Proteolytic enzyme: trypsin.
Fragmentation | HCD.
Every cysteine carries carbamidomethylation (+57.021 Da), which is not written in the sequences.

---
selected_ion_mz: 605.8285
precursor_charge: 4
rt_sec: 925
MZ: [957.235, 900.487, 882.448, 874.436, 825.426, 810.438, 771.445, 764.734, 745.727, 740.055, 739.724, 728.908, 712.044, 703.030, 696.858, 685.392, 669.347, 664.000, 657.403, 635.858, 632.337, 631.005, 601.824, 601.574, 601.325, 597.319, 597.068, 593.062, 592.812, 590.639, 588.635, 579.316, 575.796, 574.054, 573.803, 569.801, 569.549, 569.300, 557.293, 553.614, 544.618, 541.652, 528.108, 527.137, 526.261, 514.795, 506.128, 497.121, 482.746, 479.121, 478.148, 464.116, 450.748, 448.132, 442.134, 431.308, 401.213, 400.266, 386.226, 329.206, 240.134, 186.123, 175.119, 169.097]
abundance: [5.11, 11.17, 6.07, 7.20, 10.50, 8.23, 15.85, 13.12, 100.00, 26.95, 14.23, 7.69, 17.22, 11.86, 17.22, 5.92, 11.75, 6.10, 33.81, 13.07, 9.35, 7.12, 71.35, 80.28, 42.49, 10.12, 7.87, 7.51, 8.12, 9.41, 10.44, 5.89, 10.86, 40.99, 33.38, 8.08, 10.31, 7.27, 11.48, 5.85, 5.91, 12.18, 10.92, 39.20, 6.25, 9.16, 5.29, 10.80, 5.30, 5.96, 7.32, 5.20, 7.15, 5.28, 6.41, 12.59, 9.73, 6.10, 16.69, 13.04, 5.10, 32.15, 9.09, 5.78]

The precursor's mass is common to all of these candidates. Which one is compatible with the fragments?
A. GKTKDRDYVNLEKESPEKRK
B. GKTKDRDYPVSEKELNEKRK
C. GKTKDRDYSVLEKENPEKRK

The answer is GKTKDRDYSVLEKENPEKRK, option C. The counts of b and y ions that match are 15 for A, 11 for B and 28 for C.

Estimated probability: 0.99
Peak labels: b2-17 = 169.097 | b2 = 186.123 | y5^2+ = 329.206 | y6^2+ = 386.226 | b7^2+ = 401.213 | y3 = 431.308 | y7^2+ = 450.748 | b8^2+ = 482.746 | y8^2+ = 514.795 | b9^2+ = 526.261 | b10^2+ = 575.796 | y9^2+ = 579.316 | b15^3+ = 588.635 | precursor-18^4+ = 601.325 | precursor-17^4+ = 601.574 | precursor-17^4+ M+1 = 601.824 | y15^3+ = 631.005 | b11^2+ = 632.337 | y10^2+ = 635.858 | y5 = 657.403 | b17^3+ = 664.000 | y16^3+ = 669.347 | y11^2+ = 685.392 | b12^2+ = 696.858 | y17^3+ = 712.044 | y12^2+ = 728.908 | y18^3+ = 745.727 | y6 = 771.445 | y13^2+ = 810.438 | b14^2+ = 825.426 | b15^2+ = 882.448 | y7 = 900.487